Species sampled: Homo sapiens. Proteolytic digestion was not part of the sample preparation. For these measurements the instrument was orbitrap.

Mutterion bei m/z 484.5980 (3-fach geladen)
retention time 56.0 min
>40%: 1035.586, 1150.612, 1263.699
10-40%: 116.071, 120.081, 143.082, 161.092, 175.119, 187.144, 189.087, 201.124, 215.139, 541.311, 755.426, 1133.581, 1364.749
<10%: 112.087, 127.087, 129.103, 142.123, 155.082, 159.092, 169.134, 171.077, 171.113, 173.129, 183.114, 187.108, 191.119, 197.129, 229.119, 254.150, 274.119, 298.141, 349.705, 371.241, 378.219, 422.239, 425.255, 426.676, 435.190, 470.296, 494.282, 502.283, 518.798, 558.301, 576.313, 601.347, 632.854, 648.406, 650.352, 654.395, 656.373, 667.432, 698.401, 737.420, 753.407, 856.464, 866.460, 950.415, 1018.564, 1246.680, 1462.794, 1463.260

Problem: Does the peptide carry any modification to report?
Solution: No modifications to list.

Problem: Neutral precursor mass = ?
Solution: 1450.772 Da, from (m/z − 1.00728) × 3.

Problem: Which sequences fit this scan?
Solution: STIDWNKLYRR (99%)

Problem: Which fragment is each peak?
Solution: 175.119 (y1), 494.282 (y3), 425.255 (y6++), 1035.586 (y7), 1150.612 (y8), 1263.699 (y9), 1364.749 (y10), 189.087 (b2), 1018.564 (y7-NH3), 1133.581 (y8-NH3), 1246.680 (y9-NH3), 171.077 (b2-H2O), 161.092 (a2), 201.124 (internal-ID-CO), 229.119 (internal-ID), 112.087 (R-NH3 immonium), 159.092 (W immonium)
Probably co-isolated: LTGPVMPVR (2+, m/z 485.28): 215.139 (b2), 371.241 (y3), 502.283 (y4), 601.347 (y5), 698.401 (y6), 755.426 (y7)